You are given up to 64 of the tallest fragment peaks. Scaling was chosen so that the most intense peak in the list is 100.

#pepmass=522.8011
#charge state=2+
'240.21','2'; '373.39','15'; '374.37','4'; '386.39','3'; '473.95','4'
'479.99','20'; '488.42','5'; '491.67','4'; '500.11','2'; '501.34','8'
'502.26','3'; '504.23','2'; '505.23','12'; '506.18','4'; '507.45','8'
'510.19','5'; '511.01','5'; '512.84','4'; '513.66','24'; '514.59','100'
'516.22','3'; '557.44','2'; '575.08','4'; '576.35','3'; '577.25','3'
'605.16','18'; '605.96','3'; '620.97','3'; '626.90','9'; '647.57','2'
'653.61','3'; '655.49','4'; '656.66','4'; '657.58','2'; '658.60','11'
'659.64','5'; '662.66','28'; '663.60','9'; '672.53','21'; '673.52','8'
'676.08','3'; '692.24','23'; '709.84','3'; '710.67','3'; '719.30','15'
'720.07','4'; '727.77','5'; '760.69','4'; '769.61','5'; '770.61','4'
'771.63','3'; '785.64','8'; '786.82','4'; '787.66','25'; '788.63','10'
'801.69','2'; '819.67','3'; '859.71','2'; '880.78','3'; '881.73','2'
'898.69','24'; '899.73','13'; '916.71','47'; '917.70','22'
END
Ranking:
1) KEEGIDLLK (confidence 0.99)
Elemental formula: C46H81N11O16; Theoretical neutral mass: 1043.5863 Da; Share of listed intensity explained: 38%; Precursor neutral mass: 1043.588 Da; Order not fixed by the main ion series: G4-I5
Annotation:
ion	m/z
b2-H2O	240.21
y3	373.39
y3 13C	374.37
y4	488.42
b5	557.44
b6-NH3	655.49
y6	658.60
y6 13C	659.64
b6	672.53
b6 13C	673.52
y7-H2O	769.61
b7	785.64
b7 13C	786.82
y7	787.66
y7 13C	788.63
b8	898.69
b8 13C	899.73
y8	916.71
y8 13C	917.70

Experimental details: This one is from Selaginella moellendorffii. Cleavage enzyme: trypsin. The mass spectrometer used for acquisition was Orbitrap Fusion Lumos. Fragments were measured at unit resolution, so match them within 0.5 m/z.